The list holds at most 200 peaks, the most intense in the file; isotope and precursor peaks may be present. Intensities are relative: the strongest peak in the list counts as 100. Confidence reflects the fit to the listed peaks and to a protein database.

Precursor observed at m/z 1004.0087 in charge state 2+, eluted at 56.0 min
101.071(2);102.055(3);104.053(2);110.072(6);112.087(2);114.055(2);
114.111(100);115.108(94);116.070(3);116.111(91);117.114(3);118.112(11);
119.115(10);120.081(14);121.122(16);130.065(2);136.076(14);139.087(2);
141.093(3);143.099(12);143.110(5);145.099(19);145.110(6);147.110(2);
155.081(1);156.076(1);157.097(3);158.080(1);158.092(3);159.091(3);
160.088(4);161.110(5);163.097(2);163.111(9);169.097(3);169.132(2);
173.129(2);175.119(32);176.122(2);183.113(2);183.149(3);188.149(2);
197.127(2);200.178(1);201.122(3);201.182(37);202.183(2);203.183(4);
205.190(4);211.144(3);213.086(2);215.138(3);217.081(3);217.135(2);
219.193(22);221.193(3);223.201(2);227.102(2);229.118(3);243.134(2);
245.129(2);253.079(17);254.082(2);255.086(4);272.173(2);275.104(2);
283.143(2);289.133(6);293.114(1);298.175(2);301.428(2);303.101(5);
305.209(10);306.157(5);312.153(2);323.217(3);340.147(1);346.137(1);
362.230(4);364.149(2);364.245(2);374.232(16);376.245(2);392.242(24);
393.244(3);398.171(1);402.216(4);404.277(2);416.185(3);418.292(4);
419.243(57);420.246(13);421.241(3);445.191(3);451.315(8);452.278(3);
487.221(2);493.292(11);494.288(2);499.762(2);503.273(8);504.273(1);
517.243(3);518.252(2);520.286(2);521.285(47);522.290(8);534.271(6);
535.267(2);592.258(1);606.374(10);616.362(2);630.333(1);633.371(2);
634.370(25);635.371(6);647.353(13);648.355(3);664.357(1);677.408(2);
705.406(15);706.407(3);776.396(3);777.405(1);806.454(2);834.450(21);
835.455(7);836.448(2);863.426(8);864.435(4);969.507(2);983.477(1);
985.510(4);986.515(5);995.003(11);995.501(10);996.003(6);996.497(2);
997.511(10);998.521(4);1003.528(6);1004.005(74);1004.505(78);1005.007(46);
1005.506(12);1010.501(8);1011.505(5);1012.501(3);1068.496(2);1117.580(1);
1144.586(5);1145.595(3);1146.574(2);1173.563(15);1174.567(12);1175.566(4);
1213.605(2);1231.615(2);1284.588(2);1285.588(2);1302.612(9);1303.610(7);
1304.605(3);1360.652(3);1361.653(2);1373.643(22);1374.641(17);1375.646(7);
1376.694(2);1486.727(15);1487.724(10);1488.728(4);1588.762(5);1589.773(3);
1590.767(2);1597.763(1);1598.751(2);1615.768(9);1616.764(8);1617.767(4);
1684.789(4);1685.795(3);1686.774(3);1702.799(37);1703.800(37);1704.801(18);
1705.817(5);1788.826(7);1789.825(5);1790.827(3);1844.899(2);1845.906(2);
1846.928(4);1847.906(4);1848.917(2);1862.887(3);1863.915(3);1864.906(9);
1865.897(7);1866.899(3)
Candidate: (+304.21)-SEIAEYFSELDLMR, 99%
Modifications: an iTRAQ 8-plex tag on the N-terminus; Elemental formula: C82[13C]7H139N20[15N]O29S; Calculated monoisotopic mass: 2005.9973 Da; Bonds covered: 13 of 13; Neutral mass: 2006.003 Da; Order not shown by the fragments: none
Peak assignments: 114.11 tag reporter, 115.11 tag reporter, 116.11 tag reporter, 1004.51 p++ iso1, 1004.01 p++, 419.24 y3, 521.29 b2, 1005.01 p++ iso2, 175.12 y1, 634.37 b3, 392.24 b1, 1373.64 y11, 834.45 b5, 1374.64 y11 iso1, 121.12 tag reporter, 705.41 b4, 1173.56 y9, 1486.73 y12, 136.08 imm(Y), 647.35 y5, 420.25 y3 iso1, 1005.51 p++ iso3, 1174.57 y9 iso1, 493.29 a2, 118.11 tag reporter, 995.00 p-H2O++, 1487.72 y12 iso1, 995.50 p-H2O++ iso1, 119.12 tag reporter, 997.51 b6, 606.37 a3, 1302.61 y10, 1615.77 y13, 522.29 b2 iso1, 503.27 b2-H2O, 863.43 y7, 1010.50 y8, 1616.76 y13 iso1, 1375.65 y11 iso2, 1303.61 y10 iso1, 835.46 b5 iso1, 534.27 y4, 635.37 b3 iso1, 289.13 y2-NH3, 996.00 p-H2O++ iso2, 1588.76 b11, 306.16 y2, 1011.51 y8 iso1, 1144.59 b7, 998.52 b6 iso1, 1488.73 y12 iso2, 864.44 y7 iso1, 1175.57 y9 iso2, 402.22 y3-NH3, 1617.77 y13 iso2, 1304.61 y10 iso2, 1012.50 y8 iso2, 229.12 internal LD, 706.41 b4 iso1, 648.36 y5 iso1, 158.09 y1-NH3, 1589.77 b11 iso1, 776.40 y6, 117.11 tag reporter, 217.08 internal SE, 215.14 internal EI-CO, 517.24 y4-NH3, 1360.65 b9, 201.12 internal LD-CO, 102.06 imm(E), 445.19 internal SELD, 1145.60 b7 iso1, 393.24 b1 iso1, 1361.65 b9 iso1, 364.25 a1, 112.09 imm(R-NH3), 996.50 p-H2O++ iso3, 806.45 a5, 677.41 a4, 217.14 internal LM-CO, 1284.59 y10-H2O, 104.05 imm(M), 1231.62 b8, 364.15 internal AEY, 1285.59 y10-H2O iso1, 275.10 internal EY-H2O, 243.13 internal EI, 1213.61 b8-H2O, 1590.77 b11 iso2, 176.12 y1 iso1, 245.13 internal LM, 616.36 b3-H2O, 1597.76 y13-H2O, 777.41 y6 iso1, 293.11 internal EY, 630.33 y5-NH3, 398.17 internal YFS, 504.27 b2-H2O iso1, 346.14 internal AEY-H2O

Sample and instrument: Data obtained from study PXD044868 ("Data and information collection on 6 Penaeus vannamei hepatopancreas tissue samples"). organism=Penaeus vannamei. Conditions of this sample: material: hepatopancreas; treatment: white spot syndrome virus infection; time: 12 h post infection. enzyme=trypsin. The data come from Q Exactive HF.